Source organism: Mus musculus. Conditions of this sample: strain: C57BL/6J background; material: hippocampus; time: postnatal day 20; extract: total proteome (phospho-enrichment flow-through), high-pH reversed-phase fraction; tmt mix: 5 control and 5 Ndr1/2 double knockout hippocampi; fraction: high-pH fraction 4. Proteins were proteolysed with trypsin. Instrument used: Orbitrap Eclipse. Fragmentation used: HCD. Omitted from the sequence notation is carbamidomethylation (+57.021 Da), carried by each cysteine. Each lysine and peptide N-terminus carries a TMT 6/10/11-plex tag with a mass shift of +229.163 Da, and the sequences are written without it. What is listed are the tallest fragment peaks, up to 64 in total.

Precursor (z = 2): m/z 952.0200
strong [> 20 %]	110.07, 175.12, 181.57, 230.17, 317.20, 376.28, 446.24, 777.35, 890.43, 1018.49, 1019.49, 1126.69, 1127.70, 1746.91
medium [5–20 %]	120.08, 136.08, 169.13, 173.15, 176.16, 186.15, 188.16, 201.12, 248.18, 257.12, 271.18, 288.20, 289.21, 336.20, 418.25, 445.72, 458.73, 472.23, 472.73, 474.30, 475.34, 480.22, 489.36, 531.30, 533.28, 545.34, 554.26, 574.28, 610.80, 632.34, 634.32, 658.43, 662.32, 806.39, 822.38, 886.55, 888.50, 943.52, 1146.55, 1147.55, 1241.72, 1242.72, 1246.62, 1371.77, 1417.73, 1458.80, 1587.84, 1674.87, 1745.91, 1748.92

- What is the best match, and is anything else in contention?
  SESEDLQQVIASVLR
ID confidence: high

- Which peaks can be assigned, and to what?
  175.12 y1 | 230.17 whole tag | 271.18 y2-NH3 | 288.20 y2 | 289.21 a1 | 317.20 b1 | 418.25 a2 | 446.24 b2 | 474.30 y4 | 533.28 b3 | 545.34 y5 | 634.32 a4 | 658.43 y6 | 662.32 b4 | 777.35 b5 | 890.43 b6 | 1018.49 b7 | 1019.49 b7 isotope | 1126.69 y10 | 1127.70 y10 isotope | 1146.55 b8 | 1147.55 b8 isotope | 1241.72 y11

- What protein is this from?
  Adenomatous polyposis coli protein (Apc, Q61315), residues 533 to 547.